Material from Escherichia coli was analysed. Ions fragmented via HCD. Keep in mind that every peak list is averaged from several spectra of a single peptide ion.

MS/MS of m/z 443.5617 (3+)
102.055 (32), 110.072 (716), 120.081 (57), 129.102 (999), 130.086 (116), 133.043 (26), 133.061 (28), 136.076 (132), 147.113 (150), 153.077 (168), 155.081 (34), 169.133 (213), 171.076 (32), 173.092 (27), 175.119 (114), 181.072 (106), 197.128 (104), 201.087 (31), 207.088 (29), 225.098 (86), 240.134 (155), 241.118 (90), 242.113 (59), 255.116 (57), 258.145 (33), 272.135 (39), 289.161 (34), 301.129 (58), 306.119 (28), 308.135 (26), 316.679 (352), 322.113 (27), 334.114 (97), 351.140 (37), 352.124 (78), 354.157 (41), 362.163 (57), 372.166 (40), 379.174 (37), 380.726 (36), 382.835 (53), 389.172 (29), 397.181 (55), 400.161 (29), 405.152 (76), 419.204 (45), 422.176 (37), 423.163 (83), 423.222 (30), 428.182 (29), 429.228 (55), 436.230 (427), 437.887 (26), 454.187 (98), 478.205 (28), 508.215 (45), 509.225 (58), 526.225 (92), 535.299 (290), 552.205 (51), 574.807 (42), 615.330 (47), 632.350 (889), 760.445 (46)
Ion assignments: y1+ (175.119) | y2+ (289.161) | y3+ (436.230) | y4+ (535.299) | y5+ (632.350) | y5++ (316.679) | y6+ (760.445) | y6++ (380.726) | b2+ (225.098) | y2-NH3+ (272.135) | y3-NH3+ (419.204) | y5-NH3+ (615.330) | b2-H2O+ (207.088) | b3-H2O+ (351.140) | b4-H2O+ (422.176) | parent-NH3+++ (437.887) | PV-CO internal (169.133) | AE-CO internal (173.092) | PV internal (197.128) | AE internal (201.087) | EK-H2O internal (240.134) | EK internal (258.145) | immonium E (102.055) | immonium H (110.072) | immonium F (120.081)
Ranked matches: {"HST[Carbamyl]AEKPVFNR": 0.99}
PTMs: carbamylation on T3
Chemical formula: C57H89N19O18
Calculated mass: 1327.6633 Da
Bond coverage: 7 of 10
From protein: Glutamine--tRNA ligase (glnS, P00962)
Protein's organism: Escherichia coli
Residues the ladder does not order: H1-S2, T3-E5